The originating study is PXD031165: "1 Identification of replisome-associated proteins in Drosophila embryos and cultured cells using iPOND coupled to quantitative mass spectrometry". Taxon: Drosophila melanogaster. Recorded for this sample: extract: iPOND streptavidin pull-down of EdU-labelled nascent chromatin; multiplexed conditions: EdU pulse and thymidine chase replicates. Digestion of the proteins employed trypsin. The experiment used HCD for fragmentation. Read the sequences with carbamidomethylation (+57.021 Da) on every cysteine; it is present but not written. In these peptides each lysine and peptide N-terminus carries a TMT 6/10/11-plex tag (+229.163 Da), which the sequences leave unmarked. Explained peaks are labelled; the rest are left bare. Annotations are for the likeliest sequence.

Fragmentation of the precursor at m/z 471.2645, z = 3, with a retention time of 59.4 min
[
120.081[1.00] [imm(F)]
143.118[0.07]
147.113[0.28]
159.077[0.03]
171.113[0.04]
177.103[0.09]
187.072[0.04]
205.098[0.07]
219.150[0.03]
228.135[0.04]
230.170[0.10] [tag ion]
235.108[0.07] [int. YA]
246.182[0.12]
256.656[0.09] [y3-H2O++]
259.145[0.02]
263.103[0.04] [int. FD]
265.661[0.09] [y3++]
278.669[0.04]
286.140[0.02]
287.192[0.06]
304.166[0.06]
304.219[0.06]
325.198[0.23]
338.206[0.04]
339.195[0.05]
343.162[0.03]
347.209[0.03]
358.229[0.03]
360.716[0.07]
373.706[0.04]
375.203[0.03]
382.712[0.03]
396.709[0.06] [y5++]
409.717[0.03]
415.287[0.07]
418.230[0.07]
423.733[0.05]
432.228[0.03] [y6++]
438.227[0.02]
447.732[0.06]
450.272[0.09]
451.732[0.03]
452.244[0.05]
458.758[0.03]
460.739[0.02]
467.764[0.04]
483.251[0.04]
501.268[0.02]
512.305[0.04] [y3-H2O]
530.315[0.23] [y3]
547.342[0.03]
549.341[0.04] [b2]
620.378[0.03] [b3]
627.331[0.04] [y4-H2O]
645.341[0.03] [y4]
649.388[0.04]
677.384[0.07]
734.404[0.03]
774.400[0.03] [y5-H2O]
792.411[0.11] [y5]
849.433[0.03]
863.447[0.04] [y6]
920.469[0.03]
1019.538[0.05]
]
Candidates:
* RYAFDGD[Dehydrated]K, 0.70